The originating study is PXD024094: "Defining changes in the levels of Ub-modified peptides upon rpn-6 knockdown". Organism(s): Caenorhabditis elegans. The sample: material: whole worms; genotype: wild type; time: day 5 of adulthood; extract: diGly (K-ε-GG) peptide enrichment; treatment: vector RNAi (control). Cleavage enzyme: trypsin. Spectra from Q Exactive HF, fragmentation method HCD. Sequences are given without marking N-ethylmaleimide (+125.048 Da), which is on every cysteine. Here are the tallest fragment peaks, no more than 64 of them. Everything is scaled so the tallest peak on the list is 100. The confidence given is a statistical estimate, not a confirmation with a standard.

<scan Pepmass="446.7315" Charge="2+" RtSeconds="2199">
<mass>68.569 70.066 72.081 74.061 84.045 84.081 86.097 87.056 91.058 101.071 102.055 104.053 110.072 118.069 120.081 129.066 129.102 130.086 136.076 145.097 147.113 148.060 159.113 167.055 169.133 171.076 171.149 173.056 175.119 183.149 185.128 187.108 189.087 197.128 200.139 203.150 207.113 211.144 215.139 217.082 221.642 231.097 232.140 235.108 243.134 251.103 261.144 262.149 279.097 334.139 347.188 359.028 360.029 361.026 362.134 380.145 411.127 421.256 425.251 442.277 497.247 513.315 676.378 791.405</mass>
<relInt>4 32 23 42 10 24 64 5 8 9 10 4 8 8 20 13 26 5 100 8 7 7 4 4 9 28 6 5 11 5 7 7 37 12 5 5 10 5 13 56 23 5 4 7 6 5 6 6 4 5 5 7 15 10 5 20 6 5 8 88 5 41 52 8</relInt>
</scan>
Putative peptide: TDYAPLGR
Confidence in the match: very strong, 99%
PTMs: none
Theoretical neutral mass: 891.4450 Da
Mass error: +3.8 ppm
Explained intensity: 62%
From protein: Elongation factor 1-alpha (eef-1A.1, P53013)
Residues: 416-423
Protein's organism: Caenorhabditis elegans
Measured neutral mass: 891.448 Da
Peptide ends: one end was not made by the enzyme
Fragment annotation:
imm. P: 70.066
a1+: 74.061
imm. L/I: 86.097
imm. Y: 136.076
y1+: 175.119
internal-PL-CO: 183.149
a2+: 189.087
internal-YA-CO: 207.113
internal-PL: 211.144
b2+: 217.082
y4++: 221.642
y2+: 232.140
internal-YA: 235.108
internal-DY-CO: 251.103
internal-DY: 279.097
b3-H2O+: 362.134
b3+: 380.145
y4-NH3+: 425.251
y4+: 442.277
y5+: 513.315
y6+: 676.378
y7+: 791.405